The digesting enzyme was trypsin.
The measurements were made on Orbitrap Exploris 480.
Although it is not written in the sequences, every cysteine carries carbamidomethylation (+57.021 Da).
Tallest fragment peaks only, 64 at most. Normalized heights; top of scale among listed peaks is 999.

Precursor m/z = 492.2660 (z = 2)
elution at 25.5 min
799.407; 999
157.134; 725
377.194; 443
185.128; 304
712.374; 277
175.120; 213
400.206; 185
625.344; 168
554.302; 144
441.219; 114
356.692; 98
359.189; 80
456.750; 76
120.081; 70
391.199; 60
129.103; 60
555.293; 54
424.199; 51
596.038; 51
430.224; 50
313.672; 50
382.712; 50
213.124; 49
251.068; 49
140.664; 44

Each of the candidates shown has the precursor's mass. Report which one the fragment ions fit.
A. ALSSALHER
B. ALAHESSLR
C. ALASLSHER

ALSSALHER, listed as A. Matched fragment ions of the b and y series: 12 for A, 5 for B and 6 for C.

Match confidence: 0.99
Annotation:
  157.134 a2
  175.120 y1
  185.128 b2
  356.692 y6++
  359.189 b4
  391.199 y7-H2O++
  400.206 y7++
  424.199 y3-NH3
  430.224 b5
  441.219 y3
  456.750 y8++
  554.302 y4
  625.344 y5
  712.374 y6
  799.407 y7